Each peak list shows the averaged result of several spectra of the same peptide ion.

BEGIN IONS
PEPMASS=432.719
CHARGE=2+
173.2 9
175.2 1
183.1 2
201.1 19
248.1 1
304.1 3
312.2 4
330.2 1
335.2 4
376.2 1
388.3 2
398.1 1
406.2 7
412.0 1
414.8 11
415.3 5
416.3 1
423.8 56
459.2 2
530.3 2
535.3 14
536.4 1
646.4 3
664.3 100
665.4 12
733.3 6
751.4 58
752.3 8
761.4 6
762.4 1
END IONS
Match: ISEEASTK [0.99]
Theoretical neutral mass: 863.4236 Da | Bonds covered: 5 of 7 | From protein: Homoisocitrate dehydrogenase (lys12, O14104)
Peak assignments:
- 173.2: a2
- 183.1: b2-H2O
- 201.1: b2
- 312.2: b3-H2O
- 330.2: b3
- 335.2: y3
- 406.2: y4
- 423.8: precursor-H2O++
- 459.2: b4
- 535.3: y5
- 536.4: y5 iso1
- 646.4: y6-H2O
- 664.3: y6
- 665.4: y6 iso1
- 733.3: y7-H2O
- 751.4: y7
- 752.3: y7 iso1

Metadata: Sampled organism(s): Schizosaccharomyces pombe. Ions fragmented via CID. Fragment m/z values are accurate only to about 0.5.